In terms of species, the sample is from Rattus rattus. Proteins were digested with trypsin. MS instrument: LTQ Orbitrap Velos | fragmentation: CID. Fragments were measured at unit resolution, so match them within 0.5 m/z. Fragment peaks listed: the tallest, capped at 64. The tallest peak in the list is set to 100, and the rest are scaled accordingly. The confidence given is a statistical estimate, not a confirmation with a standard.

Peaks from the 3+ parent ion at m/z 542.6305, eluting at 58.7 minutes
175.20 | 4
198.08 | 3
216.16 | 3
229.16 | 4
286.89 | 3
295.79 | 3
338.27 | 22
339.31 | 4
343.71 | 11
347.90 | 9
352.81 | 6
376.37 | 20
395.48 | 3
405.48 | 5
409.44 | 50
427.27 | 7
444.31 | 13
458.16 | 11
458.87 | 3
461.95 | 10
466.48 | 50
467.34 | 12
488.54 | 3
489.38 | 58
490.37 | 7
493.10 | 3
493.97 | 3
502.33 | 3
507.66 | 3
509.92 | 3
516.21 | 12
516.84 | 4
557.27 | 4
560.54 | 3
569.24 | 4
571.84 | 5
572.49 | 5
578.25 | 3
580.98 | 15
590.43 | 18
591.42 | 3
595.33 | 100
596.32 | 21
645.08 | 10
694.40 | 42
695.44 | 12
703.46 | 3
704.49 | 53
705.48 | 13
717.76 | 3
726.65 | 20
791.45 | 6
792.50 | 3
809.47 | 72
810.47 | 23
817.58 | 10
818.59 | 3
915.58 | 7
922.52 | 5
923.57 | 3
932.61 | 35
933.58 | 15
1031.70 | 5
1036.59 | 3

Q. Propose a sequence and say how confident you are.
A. {"(+304.21)-AITNLDVEQYR": "99%"}

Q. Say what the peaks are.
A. y4 (595.33), y6 (809.47), b2 (489.38), b4 (704.49), y3 (466.48), b5^2 (409.44), y5 (694.40), b6 (932.61), y6 13C (810.47), y2 (338.27), y4 13C (596.32), b1 (376.37), b10^2 (726.65), b3 (590.43), b8^2 (580.98), b6 13C (933.58), b4 13C (705.48), b7^2 (516.21), y3 13C (467.34), y5 13C (695.44), y7^2 (461.95), b5 (817.58), b9^2 (645.08), y5^2 (347.90), b6-NH3 (915.58), b2 13C (490.37), y6-H2O (791.45), y7 (922.52), y6^2 (405.48), b7 (1031.70), b8-H2O^2 (571.84), y1 (175.20), b5 13C (818.59), y7 13C (923.57), y8 (1036.59), y6-H2O 13C (792.50), b3 13C (591.42)

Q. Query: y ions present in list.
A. y1, y2, y3, y4, y5, y6, y7 and y8.

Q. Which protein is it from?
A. Glycerol-3-phosphate dehydrogenase, mitochondrial (Gpd2, P35571, Rattus norvegicus), residues 125 to 135.

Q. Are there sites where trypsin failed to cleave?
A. None were missed.

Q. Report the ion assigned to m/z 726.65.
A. The ion at m/z 726.65 is b10^2, corresponding to the first 10 residues (AITNLDVEQY), charge 2+.